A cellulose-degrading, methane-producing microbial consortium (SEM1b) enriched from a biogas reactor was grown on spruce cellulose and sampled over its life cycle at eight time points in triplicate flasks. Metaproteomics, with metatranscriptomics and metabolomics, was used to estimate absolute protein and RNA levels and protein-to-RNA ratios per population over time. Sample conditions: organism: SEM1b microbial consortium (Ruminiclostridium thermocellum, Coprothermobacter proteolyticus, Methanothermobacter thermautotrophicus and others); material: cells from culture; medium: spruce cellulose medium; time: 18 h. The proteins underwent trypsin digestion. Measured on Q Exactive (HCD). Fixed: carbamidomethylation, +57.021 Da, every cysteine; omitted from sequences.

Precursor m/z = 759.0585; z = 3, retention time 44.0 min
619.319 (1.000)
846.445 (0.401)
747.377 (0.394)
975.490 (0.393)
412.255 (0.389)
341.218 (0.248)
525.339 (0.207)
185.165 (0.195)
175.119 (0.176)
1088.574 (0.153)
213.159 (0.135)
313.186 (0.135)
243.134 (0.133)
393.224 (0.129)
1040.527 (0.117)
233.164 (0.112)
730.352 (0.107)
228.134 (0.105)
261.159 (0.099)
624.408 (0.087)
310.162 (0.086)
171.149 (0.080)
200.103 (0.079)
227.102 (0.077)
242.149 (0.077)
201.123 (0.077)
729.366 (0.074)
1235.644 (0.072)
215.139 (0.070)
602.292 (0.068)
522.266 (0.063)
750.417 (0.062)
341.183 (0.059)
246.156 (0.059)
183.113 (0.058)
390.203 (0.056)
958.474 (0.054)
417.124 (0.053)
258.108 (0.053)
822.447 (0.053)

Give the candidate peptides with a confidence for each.
VIQAIVDDGEFLEVQPEFAR (99%)

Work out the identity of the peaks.
619.319 y5; 846.445 y7; 747.377 y6; 975.490 y8; 412.255 b4; 341.218 b3; 525.339 b5; 185.165 a2; 175.119 y1; 1088.574 y9; 213.159 b2; 313.186 int IQA; 243.134 int LE; 393.224 y3; 1040.527 b10; 233.164 int FL-CO; 730.352 y6-NH3; 228.134 int VQ; 261.159 int FL; 624.408 b6; 310.162 y5^2; 200.103 int QA; 227.102 int PE; 242.149 int IQ; 729.366 y6-H2O; 1235.644 y10; 215.139 int LE-CO; 602.292 y5-NH3; 522.266 y4; 246.156 y2; 390.203 int EFL; 417.124 int DDGE

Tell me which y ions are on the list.
y1, y2, y3, y4, y5, y6, y7, y8, y9 and y10.